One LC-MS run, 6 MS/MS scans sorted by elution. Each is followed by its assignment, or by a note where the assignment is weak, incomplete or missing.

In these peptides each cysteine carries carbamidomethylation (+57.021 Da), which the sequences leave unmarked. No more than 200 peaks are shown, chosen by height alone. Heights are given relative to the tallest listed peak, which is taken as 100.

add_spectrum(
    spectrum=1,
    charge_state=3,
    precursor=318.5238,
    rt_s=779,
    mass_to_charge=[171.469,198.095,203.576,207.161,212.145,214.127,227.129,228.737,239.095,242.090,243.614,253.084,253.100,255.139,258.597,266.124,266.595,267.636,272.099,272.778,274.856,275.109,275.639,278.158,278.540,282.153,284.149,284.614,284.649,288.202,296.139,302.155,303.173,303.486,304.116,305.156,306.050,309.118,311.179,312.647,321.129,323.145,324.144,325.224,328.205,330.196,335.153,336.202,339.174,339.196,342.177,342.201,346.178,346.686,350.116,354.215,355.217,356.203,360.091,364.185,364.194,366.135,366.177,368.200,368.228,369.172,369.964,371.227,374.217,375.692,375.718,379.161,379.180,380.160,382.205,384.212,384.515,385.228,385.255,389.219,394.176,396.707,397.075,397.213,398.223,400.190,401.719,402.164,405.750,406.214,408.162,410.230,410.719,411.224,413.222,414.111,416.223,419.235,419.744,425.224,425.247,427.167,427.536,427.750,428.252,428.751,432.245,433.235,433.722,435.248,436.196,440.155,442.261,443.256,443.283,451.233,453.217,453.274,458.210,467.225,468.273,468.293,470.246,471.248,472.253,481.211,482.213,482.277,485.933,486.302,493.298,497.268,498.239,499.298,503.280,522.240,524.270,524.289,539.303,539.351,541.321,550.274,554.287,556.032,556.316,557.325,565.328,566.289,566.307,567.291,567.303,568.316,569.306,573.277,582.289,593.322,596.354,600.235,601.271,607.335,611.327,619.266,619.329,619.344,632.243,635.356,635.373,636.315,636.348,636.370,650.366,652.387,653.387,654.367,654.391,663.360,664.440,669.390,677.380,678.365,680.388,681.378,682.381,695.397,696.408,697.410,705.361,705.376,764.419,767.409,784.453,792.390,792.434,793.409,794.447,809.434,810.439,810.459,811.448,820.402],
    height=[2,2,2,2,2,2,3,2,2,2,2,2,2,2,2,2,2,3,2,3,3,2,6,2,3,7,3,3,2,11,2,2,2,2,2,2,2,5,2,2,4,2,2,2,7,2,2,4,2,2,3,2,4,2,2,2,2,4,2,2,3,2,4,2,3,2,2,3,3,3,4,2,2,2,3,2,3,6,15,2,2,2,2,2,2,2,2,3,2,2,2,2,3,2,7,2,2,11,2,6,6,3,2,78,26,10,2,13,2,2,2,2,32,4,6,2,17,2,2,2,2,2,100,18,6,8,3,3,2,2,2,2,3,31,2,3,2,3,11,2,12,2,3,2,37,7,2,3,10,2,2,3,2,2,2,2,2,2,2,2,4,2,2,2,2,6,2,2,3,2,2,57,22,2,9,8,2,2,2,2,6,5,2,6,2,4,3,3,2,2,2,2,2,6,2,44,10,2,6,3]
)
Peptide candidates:
* LAREHGIR as its M+2 isotope (prob. 20%)
* IAREHGIR as its M+2 isotope (prob. 20%)
* something unlisted (prob. 60%)
Precursor neutral mass: 952.550 Da (M+2 peak)
Fragment matches (best match): 227.13 b4-NH3 2+ | 288.20 y2 | 384.21 y6 2+ | 389.22 b7 2+ | 419.74 y7 2+ | 482.28 y4 | 593.32 y5-H2O | 607.34 b5 | 611.33 y5

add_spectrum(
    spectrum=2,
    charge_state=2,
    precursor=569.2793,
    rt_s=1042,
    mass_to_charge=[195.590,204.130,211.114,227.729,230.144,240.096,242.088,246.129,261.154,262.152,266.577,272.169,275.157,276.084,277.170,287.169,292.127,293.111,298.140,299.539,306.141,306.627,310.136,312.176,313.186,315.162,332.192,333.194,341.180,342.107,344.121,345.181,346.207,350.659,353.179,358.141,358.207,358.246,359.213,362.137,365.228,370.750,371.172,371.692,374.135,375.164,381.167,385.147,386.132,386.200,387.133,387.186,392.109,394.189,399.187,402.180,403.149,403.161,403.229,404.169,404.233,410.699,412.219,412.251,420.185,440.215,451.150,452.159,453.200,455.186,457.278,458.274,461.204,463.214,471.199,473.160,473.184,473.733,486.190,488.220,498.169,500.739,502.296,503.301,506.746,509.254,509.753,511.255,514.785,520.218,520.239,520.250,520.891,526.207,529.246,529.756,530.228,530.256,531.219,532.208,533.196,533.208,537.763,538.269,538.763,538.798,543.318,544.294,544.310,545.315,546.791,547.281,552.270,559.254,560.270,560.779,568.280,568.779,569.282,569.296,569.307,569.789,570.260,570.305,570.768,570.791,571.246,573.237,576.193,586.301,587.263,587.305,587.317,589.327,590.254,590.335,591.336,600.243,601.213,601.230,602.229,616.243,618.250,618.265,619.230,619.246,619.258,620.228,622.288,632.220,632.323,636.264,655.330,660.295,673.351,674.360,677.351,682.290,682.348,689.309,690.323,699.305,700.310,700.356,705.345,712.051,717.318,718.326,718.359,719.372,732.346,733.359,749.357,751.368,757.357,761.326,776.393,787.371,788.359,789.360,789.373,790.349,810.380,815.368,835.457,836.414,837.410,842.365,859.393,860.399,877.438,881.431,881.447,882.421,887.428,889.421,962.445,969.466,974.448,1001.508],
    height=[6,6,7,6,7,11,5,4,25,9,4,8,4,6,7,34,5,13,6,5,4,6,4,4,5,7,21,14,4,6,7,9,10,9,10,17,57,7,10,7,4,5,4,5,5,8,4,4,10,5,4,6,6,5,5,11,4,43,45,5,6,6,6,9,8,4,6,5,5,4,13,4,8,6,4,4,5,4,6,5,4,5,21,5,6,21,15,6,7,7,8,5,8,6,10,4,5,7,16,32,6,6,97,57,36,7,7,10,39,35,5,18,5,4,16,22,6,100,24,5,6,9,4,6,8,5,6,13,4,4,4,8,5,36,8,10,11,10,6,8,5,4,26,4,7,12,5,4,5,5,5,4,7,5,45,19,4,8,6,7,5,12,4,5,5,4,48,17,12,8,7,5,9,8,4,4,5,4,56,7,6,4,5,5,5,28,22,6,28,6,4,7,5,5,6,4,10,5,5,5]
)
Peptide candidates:
* QQYESVAAKN (prob. 99%)
Bond coverage: 7 of 9; Precursor neutral mass: 1136.544 Da
Fragment matches: 240.10 b2-NH3 | 261.15 y2 | 315.16 y3-NH3 | 332.19 y3 | 386.20 y4-NH3 | 387.19 int ESVA | 403.16 b3-NH3 | 403.23 y4 | 404.23 y4 13C | 420.19 b3 | 502.30 y5 | 503.30 y5 13C | 531.22 b4-H2O | 560.27 p-H2O 2+ | 589.33 y6 | 590.34 y6 13C | 618.25 b5-H2O | 619.23 b5-NH3 | 620.23 b5-NH3 13C | 636.26 b5 | 700.36 y7-H2O | 717.32 b6-H2O | 718.33 b6-H2O 13C | 788.36 b7-H2O | 789.36 b7-H2O 13C | 859.39 b8-H2O | 860.40 b8-H2O 13C | 881.43 y8

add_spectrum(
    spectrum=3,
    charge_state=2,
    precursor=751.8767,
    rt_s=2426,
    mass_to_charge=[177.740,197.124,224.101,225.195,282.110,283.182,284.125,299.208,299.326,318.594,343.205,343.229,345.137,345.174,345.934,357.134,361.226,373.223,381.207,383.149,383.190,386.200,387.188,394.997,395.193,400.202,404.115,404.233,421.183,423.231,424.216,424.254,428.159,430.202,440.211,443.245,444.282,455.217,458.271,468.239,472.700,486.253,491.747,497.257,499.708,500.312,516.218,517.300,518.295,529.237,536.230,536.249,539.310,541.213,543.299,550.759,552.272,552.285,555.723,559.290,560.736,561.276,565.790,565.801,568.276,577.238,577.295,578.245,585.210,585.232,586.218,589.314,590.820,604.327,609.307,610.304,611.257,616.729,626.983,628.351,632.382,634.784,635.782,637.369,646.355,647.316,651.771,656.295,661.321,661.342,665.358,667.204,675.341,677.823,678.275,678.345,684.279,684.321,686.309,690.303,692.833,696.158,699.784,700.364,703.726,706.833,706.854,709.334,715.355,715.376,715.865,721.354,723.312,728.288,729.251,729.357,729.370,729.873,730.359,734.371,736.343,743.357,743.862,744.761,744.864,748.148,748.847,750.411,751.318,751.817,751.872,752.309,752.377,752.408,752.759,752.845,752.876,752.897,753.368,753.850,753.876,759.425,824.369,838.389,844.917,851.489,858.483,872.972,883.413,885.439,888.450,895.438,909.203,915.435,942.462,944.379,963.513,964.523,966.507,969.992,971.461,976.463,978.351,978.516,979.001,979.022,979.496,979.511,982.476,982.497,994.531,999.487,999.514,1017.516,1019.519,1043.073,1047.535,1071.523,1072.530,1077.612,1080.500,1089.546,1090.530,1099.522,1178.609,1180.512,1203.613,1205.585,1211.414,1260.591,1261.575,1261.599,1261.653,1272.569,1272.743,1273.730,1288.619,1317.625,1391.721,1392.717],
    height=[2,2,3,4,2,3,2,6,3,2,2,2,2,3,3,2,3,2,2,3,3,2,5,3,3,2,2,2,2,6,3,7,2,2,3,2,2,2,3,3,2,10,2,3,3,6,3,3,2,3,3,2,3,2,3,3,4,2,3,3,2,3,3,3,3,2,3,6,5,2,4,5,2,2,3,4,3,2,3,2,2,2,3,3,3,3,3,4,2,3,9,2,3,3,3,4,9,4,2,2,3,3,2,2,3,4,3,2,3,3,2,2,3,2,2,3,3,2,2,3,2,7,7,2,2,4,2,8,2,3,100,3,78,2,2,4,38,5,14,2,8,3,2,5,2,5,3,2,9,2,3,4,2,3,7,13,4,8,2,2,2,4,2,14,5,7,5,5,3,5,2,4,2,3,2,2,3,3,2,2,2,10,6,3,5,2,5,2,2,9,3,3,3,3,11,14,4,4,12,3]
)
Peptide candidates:
* LKGDFNYLEEFK (prob. 70%)
* something unlisted (prob. 30%)
Precursor neutral mass: 1501.739 Da
Fragment matches: 299.21 b3 | 423.23 y3 | 543.30 b5-H2O | 552.27 y4 | 665.36 y5 | 675.34 b6 | 743.36 p-NH3 2+ | 743.86 p-NH3 2+ 13C | 942.46 y7 | 1071.52 y8-H2O | 1072.53 y8-H2O 13C | 1089.55 y8 | 1261.58 y10

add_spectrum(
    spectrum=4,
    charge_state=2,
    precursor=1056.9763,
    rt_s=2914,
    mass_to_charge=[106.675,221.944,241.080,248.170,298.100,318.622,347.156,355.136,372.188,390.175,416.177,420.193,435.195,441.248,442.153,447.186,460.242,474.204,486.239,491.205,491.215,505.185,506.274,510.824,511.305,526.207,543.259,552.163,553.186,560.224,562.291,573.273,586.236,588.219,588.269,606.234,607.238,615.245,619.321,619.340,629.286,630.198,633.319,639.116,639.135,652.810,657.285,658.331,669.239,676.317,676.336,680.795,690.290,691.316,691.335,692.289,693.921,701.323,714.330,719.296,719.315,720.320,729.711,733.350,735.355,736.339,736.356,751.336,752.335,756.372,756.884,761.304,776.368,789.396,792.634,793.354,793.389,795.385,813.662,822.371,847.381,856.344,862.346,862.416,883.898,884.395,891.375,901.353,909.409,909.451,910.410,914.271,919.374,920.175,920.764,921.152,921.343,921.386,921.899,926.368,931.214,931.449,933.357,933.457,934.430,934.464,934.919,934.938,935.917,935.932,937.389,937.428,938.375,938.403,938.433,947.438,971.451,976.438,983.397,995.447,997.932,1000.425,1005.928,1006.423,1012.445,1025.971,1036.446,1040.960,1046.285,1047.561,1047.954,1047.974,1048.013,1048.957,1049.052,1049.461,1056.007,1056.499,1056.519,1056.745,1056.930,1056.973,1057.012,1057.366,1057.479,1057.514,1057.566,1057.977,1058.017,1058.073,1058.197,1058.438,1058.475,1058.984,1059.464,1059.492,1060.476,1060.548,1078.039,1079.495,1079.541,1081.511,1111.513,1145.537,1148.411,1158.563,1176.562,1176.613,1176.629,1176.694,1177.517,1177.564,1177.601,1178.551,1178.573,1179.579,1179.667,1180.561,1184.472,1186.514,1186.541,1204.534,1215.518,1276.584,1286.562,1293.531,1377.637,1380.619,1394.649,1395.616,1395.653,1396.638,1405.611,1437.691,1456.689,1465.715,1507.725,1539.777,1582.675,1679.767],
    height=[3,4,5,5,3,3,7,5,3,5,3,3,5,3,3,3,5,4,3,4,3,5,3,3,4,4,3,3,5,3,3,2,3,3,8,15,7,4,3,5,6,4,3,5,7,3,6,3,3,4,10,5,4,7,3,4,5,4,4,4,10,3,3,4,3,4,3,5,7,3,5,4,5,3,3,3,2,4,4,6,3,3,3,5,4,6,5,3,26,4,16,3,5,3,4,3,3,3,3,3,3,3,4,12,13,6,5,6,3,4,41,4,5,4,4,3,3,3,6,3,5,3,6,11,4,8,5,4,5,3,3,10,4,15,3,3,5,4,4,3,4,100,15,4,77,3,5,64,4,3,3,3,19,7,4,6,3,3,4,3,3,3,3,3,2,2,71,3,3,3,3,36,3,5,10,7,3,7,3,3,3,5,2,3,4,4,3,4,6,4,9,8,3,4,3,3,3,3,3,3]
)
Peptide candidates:
* SSATSGDIW[+31.9898]PGLSAYDNSPR (prob. 90%)
Bond coverage: 12 of 19; Precursor neutral mass: 2111.938 Da
Fragment matches: 347.16 b4 | 416.18 b5-H2O | 447.19 int DIW[+31.9898] | 491.21 b6 | 588.22 b7-H2O | 588.27 y5 | 606.23 b7 | 607.24 b7 13C | 701.32 b8-H2O | 719.32 b8 | 720.32 b8 13C | 751.34 y6 | 822.37 y7 | 883.90 y16 2+ | 884.40 y16 2+ 13C | 909.41 y8 | 910.41 y8 13C | 919.37 b9-H2O | 934.43 y17 2+ | 934.94 y17 2+ 13C | 937.39 b9 | 1047.97 p-H2O 2+ | 1056.97 p 2+ | 1057.48 p 2+ 13C | 1057.98 p 2+ 13C2 | 1079.50 y10 | 1158.56 y11-H2O | 1176.56 y11 | 1186.54 b12-H2O | 1204.53 b12 | 1394.65 y12 | 1395.65 y12 13C | 1507.73 y13 | 1679.77 y15

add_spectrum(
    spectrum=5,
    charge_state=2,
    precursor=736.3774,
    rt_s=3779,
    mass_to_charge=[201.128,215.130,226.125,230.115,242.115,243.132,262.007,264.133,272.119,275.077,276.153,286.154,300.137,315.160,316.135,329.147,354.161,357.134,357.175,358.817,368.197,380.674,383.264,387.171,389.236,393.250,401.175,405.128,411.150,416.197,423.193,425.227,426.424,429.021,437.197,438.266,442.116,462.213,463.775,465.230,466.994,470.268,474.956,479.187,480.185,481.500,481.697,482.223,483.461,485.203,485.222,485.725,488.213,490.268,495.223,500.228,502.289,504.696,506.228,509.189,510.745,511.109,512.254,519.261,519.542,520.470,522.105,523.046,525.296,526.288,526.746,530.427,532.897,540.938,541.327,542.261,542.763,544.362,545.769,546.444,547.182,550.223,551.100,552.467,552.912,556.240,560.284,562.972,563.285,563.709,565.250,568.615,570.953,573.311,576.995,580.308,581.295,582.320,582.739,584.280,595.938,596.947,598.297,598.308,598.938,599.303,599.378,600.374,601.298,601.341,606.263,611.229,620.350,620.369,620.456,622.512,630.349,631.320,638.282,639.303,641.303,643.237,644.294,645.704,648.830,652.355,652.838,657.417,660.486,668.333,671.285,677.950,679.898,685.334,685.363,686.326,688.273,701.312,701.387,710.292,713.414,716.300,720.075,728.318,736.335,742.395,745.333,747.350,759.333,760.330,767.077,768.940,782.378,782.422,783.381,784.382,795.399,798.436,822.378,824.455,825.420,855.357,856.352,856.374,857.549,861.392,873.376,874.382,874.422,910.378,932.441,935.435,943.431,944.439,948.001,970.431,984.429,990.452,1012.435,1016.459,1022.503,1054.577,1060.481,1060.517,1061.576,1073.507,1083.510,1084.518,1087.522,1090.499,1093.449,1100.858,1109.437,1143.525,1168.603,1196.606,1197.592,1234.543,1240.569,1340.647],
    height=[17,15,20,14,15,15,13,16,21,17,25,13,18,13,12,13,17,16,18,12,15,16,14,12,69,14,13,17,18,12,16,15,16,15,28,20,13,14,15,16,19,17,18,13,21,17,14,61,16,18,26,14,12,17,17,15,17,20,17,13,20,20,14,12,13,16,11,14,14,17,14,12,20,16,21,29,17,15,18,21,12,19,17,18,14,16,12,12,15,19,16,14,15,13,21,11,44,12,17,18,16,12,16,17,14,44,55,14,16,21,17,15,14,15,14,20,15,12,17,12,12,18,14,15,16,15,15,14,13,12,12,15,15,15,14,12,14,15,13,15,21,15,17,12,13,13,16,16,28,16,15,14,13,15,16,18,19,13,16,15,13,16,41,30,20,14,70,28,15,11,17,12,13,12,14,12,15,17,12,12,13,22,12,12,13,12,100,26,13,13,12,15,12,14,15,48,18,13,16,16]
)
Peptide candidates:
* ELEQVCNPIISGL (prob. 99%)
Bond coverage: 9 of 12; Precursor neutral mass: 1470.740 Da
Fragment matches: 243.13 b2 | 276.15 y3 | 354.16 b3-H2O | 357.18 int EQV | 389.24 y4 | 482.22 b4-H2O | 500.23 b4 | 581.30 b5-H2O | 599.30 b5 | 599.38 y6 | 713.41 y7 | 759.33 b6 | 760.33 b6 13C | 855.36 b7-H2O | 856.35 b7-NH3 | 873.38 b7 | 874.38 b7 13C | 970.43 b8 | 1083.51 b9 | 1084.52 b9 13C | 1168.60 a10 | 1196.61 b10 | 1340.65 b12

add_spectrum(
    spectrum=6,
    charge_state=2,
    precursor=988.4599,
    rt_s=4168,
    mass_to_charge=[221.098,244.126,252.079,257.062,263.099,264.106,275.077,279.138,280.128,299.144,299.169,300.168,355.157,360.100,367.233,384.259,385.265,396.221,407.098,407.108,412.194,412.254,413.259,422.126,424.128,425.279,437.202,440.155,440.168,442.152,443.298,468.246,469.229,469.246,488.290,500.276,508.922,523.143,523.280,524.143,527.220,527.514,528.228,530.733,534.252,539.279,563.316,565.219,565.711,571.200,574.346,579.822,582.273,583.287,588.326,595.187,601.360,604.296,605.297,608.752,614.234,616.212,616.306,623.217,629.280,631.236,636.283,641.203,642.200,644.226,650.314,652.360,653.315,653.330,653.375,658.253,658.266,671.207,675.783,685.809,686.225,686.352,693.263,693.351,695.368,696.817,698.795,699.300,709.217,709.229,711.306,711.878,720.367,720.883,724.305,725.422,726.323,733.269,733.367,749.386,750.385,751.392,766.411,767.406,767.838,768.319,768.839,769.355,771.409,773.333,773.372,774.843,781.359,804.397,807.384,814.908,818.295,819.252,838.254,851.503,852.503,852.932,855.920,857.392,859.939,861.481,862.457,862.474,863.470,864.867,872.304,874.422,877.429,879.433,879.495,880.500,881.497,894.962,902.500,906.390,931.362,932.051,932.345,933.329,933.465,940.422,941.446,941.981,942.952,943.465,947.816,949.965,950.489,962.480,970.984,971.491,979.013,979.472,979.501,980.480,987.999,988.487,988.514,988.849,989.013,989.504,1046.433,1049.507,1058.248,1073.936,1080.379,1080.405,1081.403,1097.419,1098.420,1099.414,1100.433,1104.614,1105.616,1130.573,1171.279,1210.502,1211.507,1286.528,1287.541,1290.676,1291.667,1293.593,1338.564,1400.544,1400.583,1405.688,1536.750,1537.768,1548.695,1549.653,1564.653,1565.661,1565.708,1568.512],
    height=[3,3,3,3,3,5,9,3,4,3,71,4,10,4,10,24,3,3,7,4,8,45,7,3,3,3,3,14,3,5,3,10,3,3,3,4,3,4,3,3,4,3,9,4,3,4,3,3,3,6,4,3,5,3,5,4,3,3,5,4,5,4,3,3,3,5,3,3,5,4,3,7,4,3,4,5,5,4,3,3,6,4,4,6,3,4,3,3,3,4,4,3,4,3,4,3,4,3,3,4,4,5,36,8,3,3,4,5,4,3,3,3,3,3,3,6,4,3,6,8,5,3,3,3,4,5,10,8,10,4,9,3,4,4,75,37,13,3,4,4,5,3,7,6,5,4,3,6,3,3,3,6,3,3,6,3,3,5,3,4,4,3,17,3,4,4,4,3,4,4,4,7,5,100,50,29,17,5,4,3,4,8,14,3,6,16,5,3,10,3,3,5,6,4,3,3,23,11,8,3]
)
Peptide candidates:
* ALNIPEQLPQWDMCNF (prob. 99%)
Bond coverage: 10 of 15; Precursor neutral mass: 1974.905 Da
Fragment matches: 263.10 y2-NH3 | 280.13 y2 | 299.17 b3 | 384.26 a4 | 385.27 a4 13C | 407.11 int DMC | 412.19 int PQW | 412.25 b4 | 413.26 b4 13C | 440.16 y3 | 468.25 int IPEQ | 469.25 int IPEQ 13C | 527.22 int PQWD | 571.20 y4 | 658.27 int PQWDM | 686.23 y5 | 693.35 int PEQLPQ | 749.39 b7-NH3 | 766.41 b7 | 818.30 int PQWDMC | 861.48 b8-H2O | 862.47 b8-NH3 | 872.30 y6 | 879.50 b8 | 880.50 b8 13C | 881.50 b8 13C2 | 1080.38 y8-NH3 | 1097.42 y8 | 1098.42 y8 13C | 1099.41 y8 13C2 | 1104.61 b10 | 1105.62 b10 13C | 1210.50 y9 | 1290.68 b11 | 1338.56 y10 | 1405.69 b12 | 1536.75 b13 | 1564.65 y12 | 1565.66 y12 13C

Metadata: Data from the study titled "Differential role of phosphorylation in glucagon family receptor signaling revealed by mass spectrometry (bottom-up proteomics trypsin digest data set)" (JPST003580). The biological source of the sample is Homo sapiens. FreeStyle 293-F lysates; anti-FLAG (or streptavidin) enrichment on AssayMap Bravo; reduction, alkylation, trypsin/Lys-C digest; nanoElute C18 80 min gradient on timsTOF Pro, DDA-PASEF and DIA-PASEF; Mascot search and Skyline quantification. Conditions of this sample: strain: FreeStyle 293-F; material: cells; treatment: glucagon (1-29); dose: 1 µM; time: 10 min. Digestion was done with trypsin.